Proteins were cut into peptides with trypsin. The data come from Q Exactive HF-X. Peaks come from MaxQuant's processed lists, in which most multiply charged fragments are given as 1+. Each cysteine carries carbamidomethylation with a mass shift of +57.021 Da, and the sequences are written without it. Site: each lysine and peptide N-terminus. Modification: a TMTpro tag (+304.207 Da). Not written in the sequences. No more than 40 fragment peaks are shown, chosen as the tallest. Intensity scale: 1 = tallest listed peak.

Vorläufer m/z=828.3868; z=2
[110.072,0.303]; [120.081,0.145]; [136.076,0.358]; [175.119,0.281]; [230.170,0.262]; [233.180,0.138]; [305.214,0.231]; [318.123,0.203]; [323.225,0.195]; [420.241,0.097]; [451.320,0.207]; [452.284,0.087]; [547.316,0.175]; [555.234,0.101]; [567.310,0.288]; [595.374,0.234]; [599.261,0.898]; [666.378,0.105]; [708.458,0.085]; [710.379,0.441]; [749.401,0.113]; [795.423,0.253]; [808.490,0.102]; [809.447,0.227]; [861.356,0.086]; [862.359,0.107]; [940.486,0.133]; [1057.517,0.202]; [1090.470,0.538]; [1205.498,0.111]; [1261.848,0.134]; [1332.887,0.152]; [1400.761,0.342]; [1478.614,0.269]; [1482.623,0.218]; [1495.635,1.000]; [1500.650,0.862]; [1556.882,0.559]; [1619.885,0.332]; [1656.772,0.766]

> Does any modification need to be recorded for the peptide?
Negative.

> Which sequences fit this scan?
FDVEFDTYCR
Probability correct: 99%

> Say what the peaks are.
m/z 120.081: imm(F)
m/z 136.076: imm(Y)
m/z 175.119: y1
m/z 305.214: intact tag
m/z 318.123: y2-NH3
m/z 452.284: b1
m/z 567.310: b2
m/z 599.261: y4
m/z 666.378: b3
m/z 795.423: b4
m/z 861.356: y6
m/z 1057.517: b6

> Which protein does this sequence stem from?
Procollagen C-endopeptidase enhancer 1 isoform X1 (PCOLCE, A0A9F5N041), residues 131 to 140.

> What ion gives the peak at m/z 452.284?
At m/z 452.284 the ion is b1, which denotes the first residue (F), charge 1+.

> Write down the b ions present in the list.
b1, b2, b3, b4 and b6.